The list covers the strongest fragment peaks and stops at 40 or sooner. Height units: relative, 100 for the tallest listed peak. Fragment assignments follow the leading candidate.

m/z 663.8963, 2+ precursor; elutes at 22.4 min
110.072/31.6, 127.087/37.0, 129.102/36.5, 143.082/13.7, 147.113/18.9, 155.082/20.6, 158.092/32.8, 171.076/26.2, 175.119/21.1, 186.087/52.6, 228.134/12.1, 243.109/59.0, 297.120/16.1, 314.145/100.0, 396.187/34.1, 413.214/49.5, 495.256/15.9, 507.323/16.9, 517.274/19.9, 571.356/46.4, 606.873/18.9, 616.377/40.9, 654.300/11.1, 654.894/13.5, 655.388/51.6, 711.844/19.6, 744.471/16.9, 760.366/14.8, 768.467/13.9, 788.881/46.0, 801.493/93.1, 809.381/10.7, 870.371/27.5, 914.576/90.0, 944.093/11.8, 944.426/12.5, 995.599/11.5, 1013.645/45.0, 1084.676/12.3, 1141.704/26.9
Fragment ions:
147.113: y1 +K
616.377: y6
744.471: y7 +K
801.493: y8 +G
914.576: y9 +I
1013.645: y10 +V
507.323: y10^2+
1084.676: y11 +A
1141.704: y12 +G
571.356: y12^2+
606.873: y13^2+ +A
186.087: b2 +NA
243.109: b3 +G
314.145: b4 +A
413.214: b5 +V
129.102: y1-H2O
297.120: b4-NH3
396.187: b5-NH3
158.092: a2
654.894: precursor-H2O^2+
655.388: precursor-NH3^2+
228.134: internal-NI
Proposed sequence: NAGAVIGKGGKNIK (0.99)
Modifications: none; Elemental formula: C57H103N19O17; Error: +0.1 ppm; Intensity explained: 71%; Bond coverage: 9 of 13; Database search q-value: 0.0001; Protein: Heterogeneous nuclear ribonucleoprotein K (HNRNPK, P61978); Residues: 53-66; Species: Homo sapiens; Precursor neutral mass: 1325.778 Da

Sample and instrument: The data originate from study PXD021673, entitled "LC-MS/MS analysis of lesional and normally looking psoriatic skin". Sampled organism(s): Homo sapiens. Protein digestion was performed with trypsin. These are HCD spectra acquired on Q Exactive.